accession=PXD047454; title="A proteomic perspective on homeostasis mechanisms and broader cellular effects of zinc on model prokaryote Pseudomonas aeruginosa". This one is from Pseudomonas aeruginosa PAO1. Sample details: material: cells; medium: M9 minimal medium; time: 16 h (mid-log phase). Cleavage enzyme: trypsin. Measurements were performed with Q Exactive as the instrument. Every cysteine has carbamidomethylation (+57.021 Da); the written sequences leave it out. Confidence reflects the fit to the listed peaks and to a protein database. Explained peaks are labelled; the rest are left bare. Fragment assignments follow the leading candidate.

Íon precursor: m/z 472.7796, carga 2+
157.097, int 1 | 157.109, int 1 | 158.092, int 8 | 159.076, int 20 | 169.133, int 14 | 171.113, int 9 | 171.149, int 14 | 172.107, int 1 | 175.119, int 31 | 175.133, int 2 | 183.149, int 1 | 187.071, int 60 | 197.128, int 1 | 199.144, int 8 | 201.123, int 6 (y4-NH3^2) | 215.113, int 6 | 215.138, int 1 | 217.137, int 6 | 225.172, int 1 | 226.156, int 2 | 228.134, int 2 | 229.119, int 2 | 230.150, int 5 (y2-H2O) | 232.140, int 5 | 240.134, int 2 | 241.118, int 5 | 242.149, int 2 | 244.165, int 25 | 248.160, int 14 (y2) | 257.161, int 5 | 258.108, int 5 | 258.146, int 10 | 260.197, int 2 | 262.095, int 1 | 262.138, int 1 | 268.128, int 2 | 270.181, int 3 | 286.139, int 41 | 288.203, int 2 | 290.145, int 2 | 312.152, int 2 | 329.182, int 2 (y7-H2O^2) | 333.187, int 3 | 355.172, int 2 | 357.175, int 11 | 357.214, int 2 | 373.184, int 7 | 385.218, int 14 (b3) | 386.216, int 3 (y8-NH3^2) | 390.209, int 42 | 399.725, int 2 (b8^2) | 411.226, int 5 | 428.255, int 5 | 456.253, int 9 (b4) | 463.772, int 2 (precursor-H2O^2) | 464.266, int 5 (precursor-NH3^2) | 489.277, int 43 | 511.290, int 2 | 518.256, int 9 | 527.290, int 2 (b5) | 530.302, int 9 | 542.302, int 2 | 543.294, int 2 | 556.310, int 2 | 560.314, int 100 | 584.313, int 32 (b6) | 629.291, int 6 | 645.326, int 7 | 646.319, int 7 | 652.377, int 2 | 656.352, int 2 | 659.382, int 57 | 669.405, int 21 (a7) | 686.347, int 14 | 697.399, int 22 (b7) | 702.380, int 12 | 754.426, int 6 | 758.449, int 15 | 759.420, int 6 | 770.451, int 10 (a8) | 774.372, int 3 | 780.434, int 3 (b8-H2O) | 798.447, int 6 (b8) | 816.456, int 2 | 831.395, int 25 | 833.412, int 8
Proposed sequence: RIDAAGLTK (prob. 0.95)
Molecular formula: C40H73N13O13; Monoisotopic mass: 943.5451 Da; Explained intensity: 18%; Backbone bonds with an ion: 6 of 8; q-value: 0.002
Probably co-isolated: GEVVAVGTGR (2+), giving 175.12 -> y1, 187.07 -> b2, 232.14 -> y2, 286.14 -> b3, 333.19 -> y3, 390.21 -> y4, 489.28 -> y5, 560.31 -> y6, 659.38 -> y7, 758.45 -> y8